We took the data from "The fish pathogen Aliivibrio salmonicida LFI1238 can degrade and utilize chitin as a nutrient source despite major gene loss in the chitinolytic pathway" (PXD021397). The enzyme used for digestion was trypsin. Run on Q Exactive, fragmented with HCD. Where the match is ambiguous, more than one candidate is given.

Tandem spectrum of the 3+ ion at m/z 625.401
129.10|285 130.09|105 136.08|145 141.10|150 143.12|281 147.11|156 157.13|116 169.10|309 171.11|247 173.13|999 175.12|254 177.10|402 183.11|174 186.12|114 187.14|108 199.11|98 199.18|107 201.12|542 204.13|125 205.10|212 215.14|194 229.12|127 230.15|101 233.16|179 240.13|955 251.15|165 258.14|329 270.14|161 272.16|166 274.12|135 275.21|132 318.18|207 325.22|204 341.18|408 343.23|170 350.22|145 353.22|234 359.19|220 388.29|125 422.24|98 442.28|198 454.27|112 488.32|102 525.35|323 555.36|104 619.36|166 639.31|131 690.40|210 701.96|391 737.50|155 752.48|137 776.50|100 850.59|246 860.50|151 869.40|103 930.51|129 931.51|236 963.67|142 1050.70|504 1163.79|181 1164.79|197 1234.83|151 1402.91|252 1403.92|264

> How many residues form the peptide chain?
Peptide length = 18 residues.

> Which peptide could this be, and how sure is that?
#1 ISGITPAAISILLVHLKK - near certain, 99%

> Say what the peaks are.
| m/z | ion |
|---|---|
| 129.10 | y_1-18 |
| 130.09 | y_1-17 |
| 141.10 | internal-PA-28 |
| 143.12 | internal-GI-28 |
| 147.11 | y_1 |
| 169.10 | internal-PA |
| 171.11 | internal-GI |
| 173.13 | a_2 |
| 183.11 | b_2-18 |
| 187.14 | internal-IT-28 |
| 199.11 | internal-TP |
| 201.12 | b_2 |
| 215.14 | internal-IT |
| 230.15 | a_3 |
| 240.13 | b_3-18 |
| 251.15 | internal-HL |
| 258.14 | b_3 |
| 270.14 | internal-TPA |
| 272.16 | internal-GIT |
| 275.21 | y_2 |
| 341.18 | internal-TPAA |
| 350.22 | internal-LVH |
| 353.22 | b_4-18 |
| 359.19 | internal-SGIT |
| 388.29 | y_3 |
| 454.27 | b_5-18 |
| 525.35 | y_4 |
| 701.96 | y_13(2+) |
| 737.50 | y_6 |
| 752.48 | y_14(2+) |
| 850.59 | y_7 |
| 963.67 | y_8 |
| 1050.70 | y_9 |
| 1163.79 | y_10 |
| 1164.79 | y_10+i |
| 1234.83 | y_11 |
| 1402.91 | y_13 |
| 1403.92 | y_13+i |

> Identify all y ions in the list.
y1, y2, y3, y4, y6, y7, y8, y9, y10, y11, y13 and y14.